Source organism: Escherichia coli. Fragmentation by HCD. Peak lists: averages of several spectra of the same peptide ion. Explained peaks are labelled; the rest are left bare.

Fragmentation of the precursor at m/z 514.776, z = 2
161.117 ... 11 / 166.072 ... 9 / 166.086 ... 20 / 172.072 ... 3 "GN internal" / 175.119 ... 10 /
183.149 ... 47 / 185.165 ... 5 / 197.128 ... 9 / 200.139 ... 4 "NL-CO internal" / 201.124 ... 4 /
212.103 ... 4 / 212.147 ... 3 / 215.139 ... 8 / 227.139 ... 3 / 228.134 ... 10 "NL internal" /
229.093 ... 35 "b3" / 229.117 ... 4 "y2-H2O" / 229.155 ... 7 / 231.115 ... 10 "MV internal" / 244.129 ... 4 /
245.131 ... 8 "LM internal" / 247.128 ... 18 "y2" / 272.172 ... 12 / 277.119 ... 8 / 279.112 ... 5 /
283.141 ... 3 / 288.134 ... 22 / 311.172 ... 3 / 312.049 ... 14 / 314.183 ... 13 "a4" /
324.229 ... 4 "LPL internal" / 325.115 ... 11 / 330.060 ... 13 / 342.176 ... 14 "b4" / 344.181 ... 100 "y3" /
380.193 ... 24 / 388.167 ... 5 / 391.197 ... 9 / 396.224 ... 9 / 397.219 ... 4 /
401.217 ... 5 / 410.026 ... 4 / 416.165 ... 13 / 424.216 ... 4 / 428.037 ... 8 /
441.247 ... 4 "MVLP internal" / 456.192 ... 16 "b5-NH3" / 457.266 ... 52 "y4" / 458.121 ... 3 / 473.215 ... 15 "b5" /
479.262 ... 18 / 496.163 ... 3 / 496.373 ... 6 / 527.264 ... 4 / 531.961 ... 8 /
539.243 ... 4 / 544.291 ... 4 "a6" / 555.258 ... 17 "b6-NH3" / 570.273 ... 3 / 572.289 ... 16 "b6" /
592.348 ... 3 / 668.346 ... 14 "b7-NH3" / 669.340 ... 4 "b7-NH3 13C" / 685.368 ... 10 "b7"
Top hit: GGNLMVLPLD, confident, 99%
PTMs: none; Protein's organism: Escherichia coli